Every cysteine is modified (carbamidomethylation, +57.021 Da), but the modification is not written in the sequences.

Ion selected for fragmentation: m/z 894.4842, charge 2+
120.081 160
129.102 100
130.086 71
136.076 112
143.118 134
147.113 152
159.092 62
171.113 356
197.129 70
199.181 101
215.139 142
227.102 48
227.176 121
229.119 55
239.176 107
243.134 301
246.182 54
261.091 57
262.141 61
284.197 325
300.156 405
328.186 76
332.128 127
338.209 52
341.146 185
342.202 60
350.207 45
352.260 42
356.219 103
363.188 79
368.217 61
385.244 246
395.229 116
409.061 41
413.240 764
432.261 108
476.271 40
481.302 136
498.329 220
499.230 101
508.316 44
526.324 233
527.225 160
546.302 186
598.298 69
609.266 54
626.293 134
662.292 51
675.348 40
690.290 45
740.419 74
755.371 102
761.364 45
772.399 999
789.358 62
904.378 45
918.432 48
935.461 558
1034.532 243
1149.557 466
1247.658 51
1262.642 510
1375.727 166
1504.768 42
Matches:
* IGLEILDVYPENWVK	99%
PTMs: none
Error: +1.9 ppm
Matched intensity: 84%
Bond coverage: 13 of 14
Source protein: Acetyl-CoA decarbonylase/synthase complex subunit delta (GQ588_00925, A0A857DGD6)
Species: Dehalobacter restrictus
Neutral mass: 1786.954 Da
Order not fixed by the main ion series: I1-G2
Peak annotations: 147.113 -> y1, 246.182 -> y2, 432.261 -> y3, 546.302 -> y4, 675.348 -> y5, 772.399 -> y6, 935.461 -> y7, 1034.532 -> y8, 1149.557 -> y9, 1262.642 -> y10, 1375.727 -> y11, 1504.768 -> y12, 171.113 -> b2, 284.197 -> b3, 413.240 -> b4, 526.324 -> b5, 129.102 -> y1-H2O, 130.086 -> y1-NH3, 755.371 -> y6-NH3, 918.432 -> y7-NH3, 395.229 -> b4-H2O, 508.316 -> b5-H2O, 143.118 -> a2, 385.244 -> a4, 498.329 -> a5, 199.181 -> IL-CO internal, 215.139 -> LE-CO internal, 227.102 -> PE internal, 227.176 -> IL internal, 229.119 -> LD internal, 243.134 -> LE internal, 300.156 -> GLE internal, 328.186 -> LDV internal, 338.209 -> LEI-H2O internal, 341.146 -> PEN internal, 342.202 -> ILD internal, 356.219 -> LEI internal, 527.225 -> PENW internal, 626.293 -> PENWV internal, 136.076 -> imm Y, 159.092 -> imm W

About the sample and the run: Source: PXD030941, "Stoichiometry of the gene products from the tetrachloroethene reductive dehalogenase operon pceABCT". The material is from Dehalobacter restrictus. The protease here was trypsin. The measurements used Orbitrap Exploris 480 as the mass spectrometer and HCD for fragmentation.